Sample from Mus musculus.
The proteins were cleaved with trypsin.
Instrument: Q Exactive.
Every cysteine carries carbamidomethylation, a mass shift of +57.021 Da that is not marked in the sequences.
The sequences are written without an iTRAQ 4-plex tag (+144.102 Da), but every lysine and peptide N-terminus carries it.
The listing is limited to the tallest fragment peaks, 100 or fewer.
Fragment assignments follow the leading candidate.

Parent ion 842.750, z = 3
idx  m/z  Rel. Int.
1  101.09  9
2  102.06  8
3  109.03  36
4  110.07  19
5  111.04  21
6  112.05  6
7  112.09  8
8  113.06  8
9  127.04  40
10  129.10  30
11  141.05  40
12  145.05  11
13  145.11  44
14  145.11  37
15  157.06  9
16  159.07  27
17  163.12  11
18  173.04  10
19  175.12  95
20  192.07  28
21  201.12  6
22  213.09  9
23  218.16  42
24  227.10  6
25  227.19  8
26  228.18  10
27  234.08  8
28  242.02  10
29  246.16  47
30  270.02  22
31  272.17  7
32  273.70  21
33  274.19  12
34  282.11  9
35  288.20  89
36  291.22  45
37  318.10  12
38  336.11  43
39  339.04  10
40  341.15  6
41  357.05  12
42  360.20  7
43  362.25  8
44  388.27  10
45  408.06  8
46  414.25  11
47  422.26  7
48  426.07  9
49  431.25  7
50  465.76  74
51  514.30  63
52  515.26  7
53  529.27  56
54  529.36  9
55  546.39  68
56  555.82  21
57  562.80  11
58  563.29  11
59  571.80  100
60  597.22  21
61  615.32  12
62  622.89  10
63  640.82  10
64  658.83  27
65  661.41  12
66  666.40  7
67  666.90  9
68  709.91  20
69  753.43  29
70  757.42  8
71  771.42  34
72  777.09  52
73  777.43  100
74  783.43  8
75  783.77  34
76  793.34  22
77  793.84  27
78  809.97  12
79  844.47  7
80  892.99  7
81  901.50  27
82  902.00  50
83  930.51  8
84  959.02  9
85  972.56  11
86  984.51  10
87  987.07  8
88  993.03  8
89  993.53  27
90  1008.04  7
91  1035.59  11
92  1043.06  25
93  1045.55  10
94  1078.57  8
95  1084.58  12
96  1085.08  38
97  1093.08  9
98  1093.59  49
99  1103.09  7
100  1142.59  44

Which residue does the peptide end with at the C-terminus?
Residue: arginine (R).

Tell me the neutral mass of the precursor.
2525.228 Da. Working: subtract the proton mass 1.00728 from the m/z, then multiply by 3.

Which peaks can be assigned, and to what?
175.12 is y1 +R, 288.20 is y2 +L, 514.30 is y4 +PE, 422.26 is y6^2 +GK, 972.56 is y7 +E, 622.89 is y8^2 +K, 666.40 is y9^2 +S, 709.91 is y10^2 +S, 753.43 is y11^2 +S, 809.97 is y12^2 +L, 246.16 is b1 +T, 844.47 is y13-98^2, 901.50 is y14-98^2, 959.02 is y15-98^2, 414.25 is b3-98, 529.27 is b4-98, 218.16 is a1, 102.06 is imm. E, 112.09 is imm. R-17, 145.11 is intact tag, 666.90 is y9^2 isotope, 902.00 is y14-98^2 isotope

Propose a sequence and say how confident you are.
TVS[Phospho]DNS[Phospho]LSSSKEGKPELR
Certainty: 98%

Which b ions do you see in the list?
b1.

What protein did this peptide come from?
Formin-binding protein 1 (Fnbp1, Q80TY0), residues 294 to 311.

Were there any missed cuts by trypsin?
Count: 1. Location: after K11.

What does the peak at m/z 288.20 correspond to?
m/z 288.20: y2, the last 2 residues (LR), charge 1+.